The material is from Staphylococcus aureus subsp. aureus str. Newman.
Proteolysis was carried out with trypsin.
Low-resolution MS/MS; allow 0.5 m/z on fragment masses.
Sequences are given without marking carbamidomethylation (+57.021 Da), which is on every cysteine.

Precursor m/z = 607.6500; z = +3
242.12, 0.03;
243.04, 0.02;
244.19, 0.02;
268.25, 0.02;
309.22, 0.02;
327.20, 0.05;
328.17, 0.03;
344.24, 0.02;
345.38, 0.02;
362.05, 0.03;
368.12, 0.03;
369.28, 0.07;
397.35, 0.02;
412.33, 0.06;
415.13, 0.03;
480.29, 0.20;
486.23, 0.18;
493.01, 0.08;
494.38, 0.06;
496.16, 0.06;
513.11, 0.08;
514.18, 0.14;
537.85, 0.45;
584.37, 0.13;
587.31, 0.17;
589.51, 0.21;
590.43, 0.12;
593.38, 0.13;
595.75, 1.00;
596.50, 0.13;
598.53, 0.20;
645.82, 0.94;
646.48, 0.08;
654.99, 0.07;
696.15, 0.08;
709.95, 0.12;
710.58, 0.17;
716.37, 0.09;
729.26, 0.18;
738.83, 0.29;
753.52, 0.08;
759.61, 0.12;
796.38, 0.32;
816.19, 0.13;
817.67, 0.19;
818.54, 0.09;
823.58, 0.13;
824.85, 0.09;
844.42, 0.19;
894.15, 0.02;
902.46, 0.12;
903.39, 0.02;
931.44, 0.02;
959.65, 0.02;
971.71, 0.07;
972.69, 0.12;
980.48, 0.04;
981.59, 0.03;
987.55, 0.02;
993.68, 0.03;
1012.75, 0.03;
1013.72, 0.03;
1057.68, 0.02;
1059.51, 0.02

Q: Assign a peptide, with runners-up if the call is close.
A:
#1 QTDWSEDK[Label:13C(6)15N(2)]LNNITLK[Label:13C(6)15N(2)], very high, 99%

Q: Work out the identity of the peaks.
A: [(645.82, "y11(2+)"), (537.85, "y9(2+)"), (796.38, "y13(2+)"), (738.83, "y12(2+)"), (480.29, "y8(2+)"), (844.42, "b7-H2O"), (710.58, "y6"), (514.18, "b4-NH3"), (593.38, "y10-H2O(2+)"), (596.50, "y5"), (823.58, "y7"), (493.01, "y12(3+)"), (369.28, "y3"), (412.33, "y7(2+)"), (327.20, "b3-H2O"), (980.48, "b8-H2O"), (1057.68, "y9-NH3"), (959.65, "y8"), (268.25, "y2")]

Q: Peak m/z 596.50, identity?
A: The peak at m/z 596.50 is y5: the last 5 residues (NITLK), charge 1+.

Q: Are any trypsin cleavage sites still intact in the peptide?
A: Zero missed sites.

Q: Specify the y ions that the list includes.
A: y2, y3, y5, y6, y7, y8, y9, y11, y12 and y13.

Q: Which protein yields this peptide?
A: Acriflavin resistance protein (NWMN_2162, A0A0H3K9Y3), residues 794 to 808.